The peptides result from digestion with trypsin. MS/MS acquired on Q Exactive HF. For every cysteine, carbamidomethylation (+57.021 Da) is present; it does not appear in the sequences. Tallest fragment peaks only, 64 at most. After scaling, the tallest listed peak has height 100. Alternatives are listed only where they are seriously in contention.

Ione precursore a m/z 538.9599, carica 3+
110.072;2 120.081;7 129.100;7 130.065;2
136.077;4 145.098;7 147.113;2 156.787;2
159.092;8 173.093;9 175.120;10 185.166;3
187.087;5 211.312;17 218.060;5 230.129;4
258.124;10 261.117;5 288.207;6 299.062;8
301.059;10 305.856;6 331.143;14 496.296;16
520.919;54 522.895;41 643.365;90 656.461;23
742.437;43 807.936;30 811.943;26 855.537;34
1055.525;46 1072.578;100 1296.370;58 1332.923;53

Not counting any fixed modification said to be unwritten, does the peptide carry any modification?
No modifications to list.

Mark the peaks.
- 175.120: y1+ +R
- 288.207: y2+ +L
- 496.296: y4+ +HA
- 643.365: y5+ +F
- 742.437: y6+ +V
- 1072.578: y9+ +GCL
- 173.093: b2+ +TA
- 145.098: a2+
- 807.936: precursor++
- 218.060: int GC
- 230.129: int AW-CO
- 258.124: int AW
- 331.143: int LGC
- 110.072: H immonium
- 120.081: F immonium
- 159.092: W immonium

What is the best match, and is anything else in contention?
TAAWLGCLVFHALR [very high]

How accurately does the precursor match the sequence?
The deviation from the calculated m/z of 538.9573 is +4.8 ppm.